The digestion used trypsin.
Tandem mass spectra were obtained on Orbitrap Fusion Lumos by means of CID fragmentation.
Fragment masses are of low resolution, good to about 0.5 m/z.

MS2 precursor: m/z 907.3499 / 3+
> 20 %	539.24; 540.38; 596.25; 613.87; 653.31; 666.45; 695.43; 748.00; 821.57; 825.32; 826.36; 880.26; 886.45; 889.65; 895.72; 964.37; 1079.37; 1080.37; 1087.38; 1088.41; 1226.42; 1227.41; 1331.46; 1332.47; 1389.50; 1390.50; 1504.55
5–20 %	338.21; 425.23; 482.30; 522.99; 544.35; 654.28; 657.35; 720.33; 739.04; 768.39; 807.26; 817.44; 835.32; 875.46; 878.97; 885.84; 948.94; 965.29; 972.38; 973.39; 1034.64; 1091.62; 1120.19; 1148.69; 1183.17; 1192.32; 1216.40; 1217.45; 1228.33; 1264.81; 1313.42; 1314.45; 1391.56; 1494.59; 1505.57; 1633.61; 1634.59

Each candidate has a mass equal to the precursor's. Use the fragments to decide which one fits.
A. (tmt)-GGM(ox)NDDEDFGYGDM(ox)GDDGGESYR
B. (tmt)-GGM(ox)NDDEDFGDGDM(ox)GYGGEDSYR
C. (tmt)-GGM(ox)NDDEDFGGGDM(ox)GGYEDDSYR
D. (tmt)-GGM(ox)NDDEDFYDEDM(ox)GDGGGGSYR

Pick D, (tmt)-GGM(ox)NDDEDFYDEDM(ox)GDGGGGSYR. b and y ions matched to peaks: 12 for A, 13 for B, 13 for C and 26 for D.

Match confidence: near certain, 99%
Ions assigned: 338.21 -> y2 | 425.23 -> y3 | 482.30 -> y4 | 539.24 -> y5 | 540.38 -> b8^2+ | 544.35 -> y11^2+ | 596.25 -> y6 | 613.87 -> b9^2+ | 653.31 -> y7 | 654.28 -> y7 isotope | 657.35 -> y13-18^2+ | 666.45 -> y13^2+ | 695.43 -> b10^2+ | 720.33 -> b5 | 748.00 -> y14^2+ | 768.39 -> y8 | 807.26 -> y9-18 or a6 | 817.44 -> b12^2+ | 821.57 -> y15^2+ | 825.32 -> y9 | 826.36 -> y9 isotope | 835.32 -> b6 | 878.97 -> y16^2+ | 964.37 -> b7 | 965.29 -> b7 isotope | 972.38 -> y10 | 973.39 -> y10 isotope | 1034.64 -> b16^2+ | 1079.37 -> b8 | 1080.37 -> b8 isotope | 1087.38 -> y11 | 1088.41 -> y11 isotope | 1091.62 -> b18^2+ | 1120.19 -> b19^2+ | 1148.69 -> b20^2+ | 1192.32 -> b21^2+ | 1216.40 -> y12 | 1226.42 -> b9 | 1227.41 -> b9 isotope | 1313.42 -> y13-18 | 1314.45 -> y13-18 isotope | 1331.46 -> y13 | 1332.47 -> y13 isotope | 1389.50 -> b10 | 1390.50 -> b10 isotope | 1494.59 -> y14 | 1504.55 -> b11 | 1505.57 -> b11 isotope | 1633.61 -> b12 | 1634.59 -> b12 isotope